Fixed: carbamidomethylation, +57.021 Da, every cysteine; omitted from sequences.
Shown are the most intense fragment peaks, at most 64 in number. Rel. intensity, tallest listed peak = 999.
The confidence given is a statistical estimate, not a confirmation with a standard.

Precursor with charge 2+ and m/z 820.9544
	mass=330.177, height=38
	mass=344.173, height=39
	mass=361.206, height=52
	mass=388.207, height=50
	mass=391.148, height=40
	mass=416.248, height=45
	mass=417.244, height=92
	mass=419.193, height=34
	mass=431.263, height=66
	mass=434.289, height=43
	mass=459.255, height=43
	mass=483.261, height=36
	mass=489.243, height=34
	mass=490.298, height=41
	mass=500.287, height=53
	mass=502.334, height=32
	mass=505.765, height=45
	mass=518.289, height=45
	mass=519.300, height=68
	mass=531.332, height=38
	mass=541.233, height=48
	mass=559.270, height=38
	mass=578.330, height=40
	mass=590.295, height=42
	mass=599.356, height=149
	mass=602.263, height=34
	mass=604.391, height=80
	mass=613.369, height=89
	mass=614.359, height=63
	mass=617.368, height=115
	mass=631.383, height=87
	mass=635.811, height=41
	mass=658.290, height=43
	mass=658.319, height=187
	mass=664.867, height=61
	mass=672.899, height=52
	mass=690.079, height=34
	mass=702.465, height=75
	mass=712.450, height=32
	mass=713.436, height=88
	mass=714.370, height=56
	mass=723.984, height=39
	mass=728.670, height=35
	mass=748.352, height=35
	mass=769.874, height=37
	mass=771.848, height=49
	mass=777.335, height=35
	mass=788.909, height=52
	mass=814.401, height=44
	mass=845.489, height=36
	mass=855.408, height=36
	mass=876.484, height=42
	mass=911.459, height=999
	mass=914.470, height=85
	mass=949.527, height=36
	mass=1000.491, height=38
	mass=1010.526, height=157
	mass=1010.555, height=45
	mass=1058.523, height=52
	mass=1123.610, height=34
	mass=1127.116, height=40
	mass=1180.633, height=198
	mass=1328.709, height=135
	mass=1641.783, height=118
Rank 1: LSIFGIVPGVSYNFK
P(correct): 90%
PTMs: none; Molecular formula: C80H121N17O20; Calculated mass: 1639.8974 Da; Precursor mass error: -1.9 ppm; Share of listed intensity explained: 44%; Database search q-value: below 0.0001; Measured neutral mass: 1639.894 Da
Fragment annotation:
	mass=330.177, height=38 unknown
	mass=344.173, height=39 unknown
	mass=361.206, height=52 unknown
	mass=388.207, height=50 unknown
	mass=391.148, height=40 unknown
	mass=416.248, height=45 unknown
	mass=417.244, height=92 unknown
	mass=419.193, height=34 unknown
	mass=431.263, height=66 internal IFGI
	mass=434.289, height=43 unknown
	mass=459.255, height=43 unknown
	mass=483.261, height=36 unknown
	mass=489.243, height=34 unknown
	mass=490.298, height=41 a5
	mass=500.287, height=53 b5-H2O
	mass=502.334, height=32 unknown
	mass=505.765, height=45 y9^2
	mass=518.289, height=45 b5
	mass=519.300, height=68 unknown
	mass=531.332, height=38 unknown
	mass=541.233, height=48 unknown
	mass=559.270, height=38 unknown
	mass=578.330, height=40 unknown
	mass=590.295, height=42 unknown
	mass=599.356, height=149 unknown
	mass=602.263, height=34 unknown
	mass=604.391, height=80 unknown
	mass=613.369, height=89 b6-H2O
	mass=614.359, height=63 unknown
	mass=617.368, height=115 unknown
	mass=631.383, height=87 b6
	mass=635.811, height=41 unknown
	mass=658.290, height=43 unknown
	mass=658.319, height=187 y5
	mass=664.867, height=61 unknown
	mass=672.899, height=52 unknown
	mass=690.079, height=34 unknown
	mass=702.465, height=75 unknown
	mass=712.450, height=32 b7-H2O
	mass=713.436, height=88 unknown
	mass=714.370, height=56 unknown
	mass=723.984, height=39 unknown
	mass=728.670, height=35 unknown
	mass=748.352, height=35 unknown
	mass=769.874, height=37 unknown
	mass=771.848, height=49 unknown
	mass=777.335, height=35 unknown
	mass=788.909, height=52 unknown
	mass=814.401, height=44 y7
	mass=845.489, height=36 unknown
	mass=855.408, height=36 unknown
	mass=876.484, height=42 unknown
	mass=911.459, height=999 y8
	mass=914.470, height=85 unknown
	mass=949.527, height=36 unknown
	mass=1000.491, height=38 unknown
	mass=1010.526, height=157 y9
	mass=1010.555, height=45 unknown
	mass=1058.523, height=52 unknown
	mass=1123.610, height=34 y10
	mass=1127.116, height=40 unknown
	mass=1180.633, height=198 y11
	mass=1328.709, height=135 unknown
	mass=1641.783, height=118 unknown

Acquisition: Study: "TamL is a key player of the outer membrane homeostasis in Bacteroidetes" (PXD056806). Sample from Flavobacterium johnsoniae. Sample details: medium: CYE medium. The peptides come from proteins digested with trypsin. MS used: timsTOF Pro.